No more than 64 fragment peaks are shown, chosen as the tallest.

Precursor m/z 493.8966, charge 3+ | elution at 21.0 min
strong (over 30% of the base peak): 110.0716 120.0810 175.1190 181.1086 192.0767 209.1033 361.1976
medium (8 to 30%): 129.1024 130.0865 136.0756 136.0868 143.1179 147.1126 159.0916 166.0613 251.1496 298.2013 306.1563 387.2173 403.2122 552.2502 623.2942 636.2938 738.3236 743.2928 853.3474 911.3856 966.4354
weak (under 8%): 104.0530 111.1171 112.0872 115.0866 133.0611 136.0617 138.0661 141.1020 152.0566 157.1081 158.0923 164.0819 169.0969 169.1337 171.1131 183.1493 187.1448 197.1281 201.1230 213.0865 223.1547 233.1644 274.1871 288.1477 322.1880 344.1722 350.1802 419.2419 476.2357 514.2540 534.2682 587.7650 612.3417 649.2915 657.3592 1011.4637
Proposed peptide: AHPAHLDDFDWR
Posterior probability: 0.99
Modified residues: none | Molecular formula: C67H90N20O19 | Monoisotopic mass: 1478.6691 Da | Precursor error: -0.8 ppm | Share of listed intensity explained: 62% | Bonds covered: 9 of 11 | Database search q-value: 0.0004 | Protein: EcsC family protein (CCNA_01786, A0A0H3CAB3) | Taxon: Caulobacter vibrioides | Neutral mass: 1478.668 Da | Residues whose order the peaks leave open: A1-H2, F9-D10
Annotation: {"imm. H": 110.0716, "imm. R-NH3": 112.0872, "imm. F": 120.0810, "internal PA-CO": 141.1020, "y1-H2O": 157.1081, "y1-NH3": 158.0923, "imm. W": 159.0916, "internal PA": 169.0969, "y1": 175.1190, "a2": 181.1086, "b2": 209.1033, "internal HL-CO": 223.1547, "internal HL": 251.1496, "b3-H2O": 288.1477, "b3": 306.1563, "internal AHL": 322.1880, "y2-NH3": 344.1722, "y2": 361.1976, "internal PAHL": 419.2419, "b5": 514.2540, "internal PAHLD": 534.2682, "y8++": 552.2502, "y9++": 587.7650, "y4": 623.2942, "y10++": 636.2938, "internal PAHLDD": 649.2915, "y5": 738.3236, "y6": 853.3474, "y7": 966.4354}

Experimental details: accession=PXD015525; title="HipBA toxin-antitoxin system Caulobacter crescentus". Material from Caulobacter vibrioides NA1000 was analysed. Recorded for this sample: strain: NA1000; material: cells; genotype: wild type; time: exponential phase; medium: PYE; extract: SCX fraction, IMAC phosphopeptide enrichment. The peptides result from digestion with trypsin. Precursors were fragmented using HCD; instrument: Q Exactive.